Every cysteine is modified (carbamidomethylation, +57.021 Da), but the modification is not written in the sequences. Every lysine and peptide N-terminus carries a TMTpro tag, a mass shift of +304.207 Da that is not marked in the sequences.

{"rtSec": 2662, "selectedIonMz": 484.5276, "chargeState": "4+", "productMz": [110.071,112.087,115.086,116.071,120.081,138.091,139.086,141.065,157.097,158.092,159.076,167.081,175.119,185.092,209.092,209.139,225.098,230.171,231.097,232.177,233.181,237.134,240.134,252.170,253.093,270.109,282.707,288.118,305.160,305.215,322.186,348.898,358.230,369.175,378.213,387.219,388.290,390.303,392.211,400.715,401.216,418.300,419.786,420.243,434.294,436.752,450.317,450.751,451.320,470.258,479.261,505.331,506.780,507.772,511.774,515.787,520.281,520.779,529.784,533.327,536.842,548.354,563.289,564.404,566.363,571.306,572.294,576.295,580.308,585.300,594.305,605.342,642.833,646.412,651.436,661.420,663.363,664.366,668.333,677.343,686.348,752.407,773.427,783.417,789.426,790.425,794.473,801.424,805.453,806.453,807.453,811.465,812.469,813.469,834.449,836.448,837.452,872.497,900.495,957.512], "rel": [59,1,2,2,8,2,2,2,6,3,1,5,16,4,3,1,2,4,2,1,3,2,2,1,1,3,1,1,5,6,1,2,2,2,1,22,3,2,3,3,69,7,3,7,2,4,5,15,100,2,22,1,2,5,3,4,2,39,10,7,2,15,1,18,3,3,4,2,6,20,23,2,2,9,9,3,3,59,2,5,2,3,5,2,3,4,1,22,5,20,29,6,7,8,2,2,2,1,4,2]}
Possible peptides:
1) LMDHVGTEPSIK: 99%
Modifications: only the fixed ones
Calculated monoisotopic mass: 1934.0792 Da
Matched intensity: 66%
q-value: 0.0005
Organism: Homo sapiens
Residues whose order the peaks leave open: M2-D3
Peaks accounted for: 110.071 H immonium, 141.065 internal GT-H2O, 157.097 internal VG, 159.076 internal GT, 167.081 internal PS-H2O, 185.092 internal PS, 209.139 internal HV-CO, 225.098 internal DH-CO, 231.097 internal TE, 237.134 internal HV, 253.093 internal DH, 270.109 internal GTE-H2O, 282.707 y2++, 288.118 internal GTE, 305.215 whole tag, 390.303 a1, 392.211 b4-H2O++, 401.216 b4++, 418.300 b1, 434.294 y1-NH3, 450.751 b5++, 451.320 y1, 470.258 b6-H2O++, 479.261 b6++, 520.779 b7-H2O++, 529.784 b7++, 564.404 y2, 585.300 b8-H2O++, 594.305 b8++, 642.833 b9++, 651.436 y3, 664.366 b3, 677.343 b10-H2O++, 686.348 b10++, 773.427 a4, 783.417 b4-H2O, 801.424 b4, 872.497 a5, 900.495 b5, 957.512 b6

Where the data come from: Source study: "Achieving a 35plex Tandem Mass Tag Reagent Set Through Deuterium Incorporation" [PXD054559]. The sample originates from Homo sapiens. Sample conditions: material: cells. Digested with trypsin. The method of fragmentation was HCD.